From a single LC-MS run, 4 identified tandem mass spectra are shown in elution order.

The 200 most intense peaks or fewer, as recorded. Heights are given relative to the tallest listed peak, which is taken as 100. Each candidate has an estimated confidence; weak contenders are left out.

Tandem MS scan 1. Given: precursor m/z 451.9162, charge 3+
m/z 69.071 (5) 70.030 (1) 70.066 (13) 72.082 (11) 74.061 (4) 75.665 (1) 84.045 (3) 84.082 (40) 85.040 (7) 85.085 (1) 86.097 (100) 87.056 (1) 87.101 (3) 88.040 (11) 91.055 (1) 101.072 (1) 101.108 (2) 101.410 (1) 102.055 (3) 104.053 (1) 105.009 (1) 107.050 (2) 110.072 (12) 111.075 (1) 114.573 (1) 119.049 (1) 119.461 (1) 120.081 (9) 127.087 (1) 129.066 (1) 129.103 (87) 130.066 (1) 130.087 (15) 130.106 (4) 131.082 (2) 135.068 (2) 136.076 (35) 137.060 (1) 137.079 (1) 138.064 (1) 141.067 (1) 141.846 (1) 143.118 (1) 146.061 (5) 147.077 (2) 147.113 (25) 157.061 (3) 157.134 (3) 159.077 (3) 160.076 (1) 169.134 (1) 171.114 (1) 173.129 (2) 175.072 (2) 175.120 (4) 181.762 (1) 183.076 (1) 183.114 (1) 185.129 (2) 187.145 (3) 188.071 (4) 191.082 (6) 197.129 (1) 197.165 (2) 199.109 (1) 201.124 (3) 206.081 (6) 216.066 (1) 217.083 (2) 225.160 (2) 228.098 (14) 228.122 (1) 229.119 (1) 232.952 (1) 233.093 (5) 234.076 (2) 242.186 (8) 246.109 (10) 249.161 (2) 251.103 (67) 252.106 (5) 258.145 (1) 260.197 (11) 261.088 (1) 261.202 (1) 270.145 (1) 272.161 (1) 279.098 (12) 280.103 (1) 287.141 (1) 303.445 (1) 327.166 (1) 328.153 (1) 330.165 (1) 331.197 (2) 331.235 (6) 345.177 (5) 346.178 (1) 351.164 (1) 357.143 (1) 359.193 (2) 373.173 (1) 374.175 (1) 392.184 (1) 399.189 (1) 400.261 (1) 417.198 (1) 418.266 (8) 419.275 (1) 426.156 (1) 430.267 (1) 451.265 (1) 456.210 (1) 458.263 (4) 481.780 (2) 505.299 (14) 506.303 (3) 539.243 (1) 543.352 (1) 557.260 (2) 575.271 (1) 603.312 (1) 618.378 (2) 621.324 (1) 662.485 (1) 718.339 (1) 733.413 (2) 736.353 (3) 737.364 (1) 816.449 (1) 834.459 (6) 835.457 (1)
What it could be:
* DYLKTDISSALK: 0.99
Chemical formula: C60H100N14O21; Error: +5.9 ppm; Measured neutral mass: 1352.727 Da
What each peak is:
86.097	L/I immonium
129.103	y(1)-H2O
251.103	a(2)
84.082	K-NH3 immonium
136.076	Y immonium
147.113	y(1)
130.087	y(1)-NH3
228.098	int SSA-H2O
505.299	y(5)
279.098	b(2)
88.040	a(1)
260.197	y(2)
246.109	int SSA
418.266	y(4)
242.186	y(2)-H2O
834.459	y(8)
331.235	y(3)
345.177	int KTD
252.106	a(2) M+1
458.263	int LKTD
74.061	y(1)^2
130.106	y(1)-H2O M+1
736.353	b(6)
87.101	L/I immonium M+1
201.124	y(4)-NH3^2
157.061	int SS-H2O
159.077	int SA
506.303	y(5) M+1
157.134	int AL-CO
147.077	int SS-CO
175.072	int SS
185.129	int AL
359.193	int ISSA
733.413	y(7)
131.082	int SA-CO
217.083	int TD
101.108	K immonium
481.780	y(9)^2
618.378	y(6)
137.079	Y immonium M+1
327.166	int KTD-H2O
229.119	int DI
603.312	b(5)-H2O
392.184	b(3)
261.088	b(2)-H2O
272.161	int SAL
621.324	b(5)
718.339	b(6)-H2O
261.202	y(2) M+1
835.457	y(8) M+1
85.085	K-NH3 immonium M+1
280.103	b(2) M+1
330.165	int TDI
400.261	y(4)-H2O
417.198	int TDIS
816.449	y(8)-H2O
346.178	int KTD M+1
141.067	int SA-H2O

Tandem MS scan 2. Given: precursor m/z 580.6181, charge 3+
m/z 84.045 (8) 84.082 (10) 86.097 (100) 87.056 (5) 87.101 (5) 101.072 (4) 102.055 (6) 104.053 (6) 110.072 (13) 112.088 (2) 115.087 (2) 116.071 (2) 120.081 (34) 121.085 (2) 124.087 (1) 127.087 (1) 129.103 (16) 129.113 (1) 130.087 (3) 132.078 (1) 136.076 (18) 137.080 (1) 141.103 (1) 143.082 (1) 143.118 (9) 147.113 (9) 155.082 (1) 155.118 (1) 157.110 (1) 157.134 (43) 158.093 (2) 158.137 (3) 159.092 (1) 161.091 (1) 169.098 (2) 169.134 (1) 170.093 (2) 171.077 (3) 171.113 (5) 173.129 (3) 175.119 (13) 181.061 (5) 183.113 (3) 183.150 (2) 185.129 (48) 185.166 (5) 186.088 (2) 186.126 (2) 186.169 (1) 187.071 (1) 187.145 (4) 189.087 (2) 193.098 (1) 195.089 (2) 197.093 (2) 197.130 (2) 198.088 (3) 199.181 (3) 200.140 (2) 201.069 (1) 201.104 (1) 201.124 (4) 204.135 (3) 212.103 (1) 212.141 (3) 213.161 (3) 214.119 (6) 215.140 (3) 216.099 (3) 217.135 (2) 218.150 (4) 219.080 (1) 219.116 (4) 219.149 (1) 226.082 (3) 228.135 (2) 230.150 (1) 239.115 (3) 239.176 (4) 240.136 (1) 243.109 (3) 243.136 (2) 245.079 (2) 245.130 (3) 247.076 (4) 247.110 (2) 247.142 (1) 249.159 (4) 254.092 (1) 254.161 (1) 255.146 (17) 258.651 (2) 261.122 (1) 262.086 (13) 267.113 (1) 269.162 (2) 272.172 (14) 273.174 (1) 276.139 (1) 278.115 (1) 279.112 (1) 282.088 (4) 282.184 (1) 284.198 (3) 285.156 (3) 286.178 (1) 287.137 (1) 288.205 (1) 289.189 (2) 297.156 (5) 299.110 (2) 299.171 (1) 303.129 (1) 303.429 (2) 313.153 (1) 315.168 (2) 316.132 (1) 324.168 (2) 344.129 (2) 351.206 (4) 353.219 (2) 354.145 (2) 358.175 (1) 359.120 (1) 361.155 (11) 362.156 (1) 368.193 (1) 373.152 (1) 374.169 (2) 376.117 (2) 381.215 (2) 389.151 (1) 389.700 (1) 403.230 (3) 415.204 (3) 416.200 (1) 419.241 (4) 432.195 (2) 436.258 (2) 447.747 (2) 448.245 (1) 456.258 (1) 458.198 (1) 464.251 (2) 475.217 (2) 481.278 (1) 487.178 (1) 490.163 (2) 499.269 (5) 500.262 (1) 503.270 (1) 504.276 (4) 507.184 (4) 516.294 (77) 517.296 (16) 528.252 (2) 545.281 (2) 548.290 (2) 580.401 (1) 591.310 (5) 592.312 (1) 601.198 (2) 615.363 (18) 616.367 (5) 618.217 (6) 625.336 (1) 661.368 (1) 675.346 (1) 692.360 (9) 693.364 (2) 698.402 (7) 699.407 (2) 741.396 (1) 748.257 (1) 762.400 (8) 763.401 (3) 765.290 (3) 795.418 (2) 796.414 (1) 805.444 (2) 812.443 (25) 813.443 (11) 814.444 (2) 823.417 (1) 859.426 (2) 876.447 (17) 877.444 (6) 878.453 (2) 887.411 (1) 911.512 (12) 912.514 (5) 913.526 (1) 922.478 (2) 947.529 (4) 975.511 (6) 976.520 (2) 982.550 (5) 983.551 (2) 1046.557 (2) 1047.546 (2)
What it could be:
* MDENQFVAITSTNAAK: 0.99
Chemical formula: C73H118N20O27S; Error: +7.4 ppm; Measured neutral mass: 1738.832 Da
What each peak is:
86.097	L/I immonium
120.081	F immonium
129.103	y(1)-H2O
84.082	K-NH3 immonium
692.360	y(7)
147.113	y(1)
84.045	E-H2O immonium
102.055	E immonium
618.217	b(5)
104.053	M immonium
87.101	L/I immonium M+1
591.310	y(6)
87.056	N immonium
201.124	y(2)-NH3
101.072	Q immonium
218.150	y(2)
504.276	y(5)
247.076	b(2)
130.087	y(1)-NH3
403.230	y(4)
284.198	int VAI
765.290	b(6)
289.189	y(3)
805.444	y(8)
121.085	F immonium M+1
601.198	b(5)-NH3
200.140	y(2)-H2O
374.169	int STNA
490.163	b(4)
693.364	y(7) M+1
376.117	b(3)
487.178	int DENQ
748.257	b(6)-NH3
286.178	int AIT
358.175	int TNAA
592.312	y(6) M+1
359.120	int DEN
287.137	int TNA
219.080	a(2)
303.129	int STN

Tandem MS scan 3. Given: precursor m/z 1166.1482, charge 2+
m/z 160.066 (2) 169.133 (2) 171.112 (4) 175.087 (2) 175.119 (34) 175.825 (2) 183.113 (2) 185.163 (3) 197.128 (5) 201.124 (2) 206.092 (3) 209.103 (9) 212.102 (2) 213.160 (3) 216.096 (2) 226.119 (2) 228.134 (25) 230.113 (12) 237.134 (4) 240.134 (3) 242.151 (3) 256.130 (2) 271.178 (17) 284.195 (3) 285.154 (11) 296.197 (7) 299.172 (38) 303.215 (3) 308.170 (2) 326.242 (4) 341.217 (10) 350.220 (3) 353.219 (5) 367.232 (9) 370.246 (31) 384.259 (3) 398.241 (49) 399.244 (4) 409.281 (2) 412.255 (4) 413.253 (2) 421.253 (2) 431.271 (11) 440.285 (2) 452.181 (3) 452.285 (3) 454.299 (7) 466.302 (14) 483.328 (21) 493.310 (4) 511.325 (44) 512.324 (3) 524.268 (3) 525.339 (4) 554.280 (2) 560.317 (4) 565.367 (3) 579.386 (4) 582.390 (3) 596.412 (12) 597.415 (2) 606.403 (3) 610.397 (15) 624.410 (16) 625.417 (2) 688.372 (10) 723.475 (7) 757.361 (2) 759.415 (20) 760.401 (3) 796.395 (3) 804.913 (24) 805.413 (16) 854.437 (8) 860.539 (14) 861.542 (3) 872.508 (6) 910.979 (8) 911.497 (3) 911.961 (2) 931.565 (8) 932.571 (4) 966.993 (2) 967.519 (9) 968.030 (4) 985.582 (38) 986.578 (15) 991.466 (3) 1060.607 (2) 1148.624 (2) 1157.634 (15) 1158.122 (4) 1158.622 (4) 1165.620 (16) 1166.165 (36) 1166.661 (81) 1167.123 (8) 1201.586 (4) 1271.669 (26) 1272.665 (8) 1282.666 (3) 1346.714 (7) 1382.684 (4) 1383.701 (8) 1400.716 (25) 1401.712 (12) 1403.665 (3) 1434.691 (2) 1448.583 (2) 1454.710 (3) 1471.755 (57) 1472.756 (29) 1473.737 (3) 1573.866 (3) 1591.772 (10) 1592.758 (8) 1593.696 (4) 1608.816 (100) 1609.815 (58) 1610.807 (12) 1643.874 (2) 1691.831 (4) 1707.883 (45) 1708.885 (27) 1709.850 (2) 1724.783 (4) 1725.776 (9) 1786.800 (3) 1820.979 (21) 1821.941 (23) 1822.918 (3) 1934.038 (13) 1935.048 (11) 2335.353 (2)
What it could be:
* GLGAVILVHAENGDLIAQEQKR: 0.99
Chemical formula: C101H171N31O32; Error: +4.8 ppm; Measured neutral mass: 2330.282 Da
What each peak is:
1608.816	y(14)
1609.815	y(14) M+1
1471.755	y(13)
398.241	b(5)
1707.883	y(15)
511.325	b(6)
985.582	y(8)
299.172	b(4)
175.119	y(1)
370.246	a(5)
1472.756	y(13) M+1
1708.885	y(15) M+1
1271.669	y(11)
228.134	b(3)
1400.716	y(12)
804.913	y(14)^2
1820.979	y(16)
483.328	a(6)
759.415	y(6)
271.178	a(4)
624.410	b(7)
805.413	y(14)^2 M+1
1157.634	y(10)
986.578	y(8) M+1
860.539	b(9)
1934.038	y(17)
1401.712	y(12) M+1
596.412	a(7)
1610.807	y(14) M+2
431.271	y(3)
1935.048	y(17) M+1
341.217	int LGAV
1591.772	y(14)-NH3
688.372	y(5)
209.103	int HA
967.519	y(17)^2
854.437	y(15)^2
931.565	b(10)
910.979	y(16)^2
1272.665	y(11) M+1
1383.701	y(12)-NH3
723.475	b(8)
1346.714	b(14)
872.508	y(7)
171.112	b(2)
237.134	int VH
1382.684	y(12)-H2O
560.317	y(4)
399.244	b(5) M+1
493.310	b(6)-H2O
326.242	int VIL
932.571	b(10) M+1
303.215	y(2)
512.324	b(6) M+1
796.395	y(14)-NH3^2
213.160	int VI
861.542	b(9) M+1
606.403	b(7)-H2O
242.151	int LGA
1454.710	y(13)-NH3
185.163	int VI-CO
284.195	int AVI
350.220	int LVH
1060.607	b(11)
597.415	a(7) M+1
625.417	b(7) M+1
308.170	int VHA

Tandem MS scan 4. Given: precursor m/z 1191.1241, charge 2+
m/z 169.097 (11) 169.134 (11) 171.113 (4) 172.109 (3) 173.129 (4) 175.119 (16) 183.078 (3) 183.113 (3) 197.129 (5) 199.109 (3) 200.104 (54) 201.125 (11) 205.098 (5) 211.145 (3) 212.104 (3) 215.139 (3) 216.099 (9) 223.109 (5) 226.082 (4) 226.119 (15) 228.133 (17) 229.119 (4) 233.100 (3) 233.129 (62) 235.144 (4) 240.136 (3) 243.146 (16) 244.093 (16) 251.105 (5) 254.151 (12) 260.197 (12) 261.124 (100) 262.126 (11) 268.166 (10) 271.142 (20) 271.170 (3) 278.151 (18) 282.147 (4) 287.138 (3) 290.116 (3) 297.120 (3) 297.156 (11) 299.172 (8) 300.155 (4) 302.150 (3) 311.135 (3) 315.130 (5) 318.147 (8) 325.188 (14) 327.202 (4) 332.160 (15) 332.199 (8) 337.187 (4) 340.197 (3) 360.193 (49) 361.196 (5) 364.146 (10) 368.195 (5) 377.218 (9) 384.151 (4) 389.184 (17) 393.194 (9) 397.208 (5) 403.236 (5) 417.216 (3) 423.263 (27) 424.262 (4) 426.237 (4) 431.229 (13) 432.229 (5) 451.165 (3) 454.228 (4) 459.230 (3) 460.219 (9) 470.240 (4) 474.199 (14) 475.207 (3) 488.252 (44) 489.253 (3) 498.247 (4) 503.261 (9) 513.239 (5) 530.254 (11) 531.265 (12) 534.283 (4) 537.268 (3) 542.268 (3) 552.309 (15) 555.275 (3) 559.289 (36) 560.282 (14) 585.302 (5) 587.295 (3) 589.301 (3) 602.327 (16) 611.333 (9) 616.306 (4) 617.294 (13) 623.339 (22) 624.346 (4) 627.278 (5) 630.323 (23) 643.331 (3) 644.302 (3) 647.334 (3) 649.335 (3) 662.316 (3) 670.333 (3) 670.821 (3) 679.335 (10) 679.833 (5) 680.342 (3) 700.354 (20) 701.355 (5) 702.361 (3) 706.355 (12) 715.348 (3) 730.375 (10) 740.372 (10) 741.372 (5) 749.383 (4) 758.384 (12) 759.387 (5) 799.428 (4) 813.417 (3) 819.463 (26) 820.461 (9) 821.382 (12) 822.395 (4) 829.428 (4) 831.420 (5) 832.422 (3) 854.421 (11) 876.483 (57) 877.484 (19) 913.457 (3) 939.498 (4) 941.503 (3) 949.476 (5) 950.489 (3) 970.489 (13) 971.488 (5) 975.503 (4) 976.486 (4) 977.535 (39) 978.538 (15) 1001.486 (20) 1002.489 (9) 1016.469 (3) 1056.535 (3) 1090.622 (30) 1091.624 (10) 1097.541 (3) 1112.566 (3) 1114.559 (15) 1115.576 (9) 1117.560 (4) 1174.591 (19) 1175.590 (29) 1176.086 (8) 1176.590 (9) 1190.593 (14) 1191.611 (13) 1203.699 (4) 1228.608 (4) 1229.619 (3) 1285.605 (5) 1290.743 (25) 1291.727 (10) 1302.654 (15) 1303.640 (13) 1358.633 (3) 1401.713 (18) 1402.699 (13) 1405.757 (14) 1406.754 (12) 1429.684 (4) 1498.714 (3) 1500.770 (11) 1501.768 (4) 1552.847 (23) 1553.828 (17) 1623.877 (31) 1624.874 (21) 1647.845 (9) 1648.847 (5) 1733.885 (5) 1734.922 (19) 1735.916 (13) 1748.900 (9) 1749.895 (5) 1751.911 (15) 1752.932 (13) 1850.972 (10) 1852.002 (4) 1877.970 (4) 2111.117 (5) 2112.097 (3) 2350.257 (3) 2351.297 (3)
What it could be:
* AGAAPYVQAFDSLLTGPVAEYLK: 0.99
Chemical formula: C111H169N25O33; Error: +0.9 ppm; Measured neutral mass: 2380.234 Da
What each peak is:
876.483	y(8)
200.104	b(3)
360.193	int PYV
488.252	int PYVQ
977.535	y(9)
559.289	int PYVQA
1623.877	y(15)
1090.622	y(10)
423.263	y(3)
819.463	y(7)
1290.743	y(12)
630.323	b(7)
1552.847	y(14)
623.339	y(5)
1624.874	y(15) M+1
271.142	b(4)
1734.922	y(16)-NH3
877.484	y(8) M+1
243.146	a(4)
332.160	int APY
978.538	y(9) M+1
552.309	y(4)
1751.911	y(16)
325.188	int GPVA
1405.757	y(13)
431.229	int APYV
1735.916	y(16)-NH3 M+1
1406.754	y(13) M+1
254.151	int GPV
531.265	b(6)
706.355	int PYVQAF
260.197	y(2)
758.384	b(8)
297.156	int GAAP
1091.624	y(10) M+1
268.166	int PVA
1850.972	y(17)
740.372	b(8)-H2O
820.461	y(7) M+1
503.261	a(6)
299.172	int VQA
368.195	b(5)
397.208	int PVAE
432.229	int APYV M+1
741.372	b(8)-H2O M+1
759.387	b(8) M+1
361.196	int PYV M+1
1733.885	y(16)-H2O
513.239	b(6)-H2O
2111.117	y(19)
976.486	b(10)
624.346	y(5) M+1
282.147	int VAE-H2O
829.428	b(9)
300.155	int VAE
1203.699	y(11)
424.262	y(3) M+1
240.136	int AAP
489.253	int PYVQ M+1
340.197	a(5)
172.109	a(3)

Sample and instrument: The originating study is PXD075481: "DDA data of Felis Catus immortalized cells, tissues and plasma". Sample source (organism): Felis catus. Recorded for this sample: material: brain tissue; health: healthy. Enzymatic digestion was performed using trypsin. MS2 spectra: HCD, acquired on Q Exactive HF.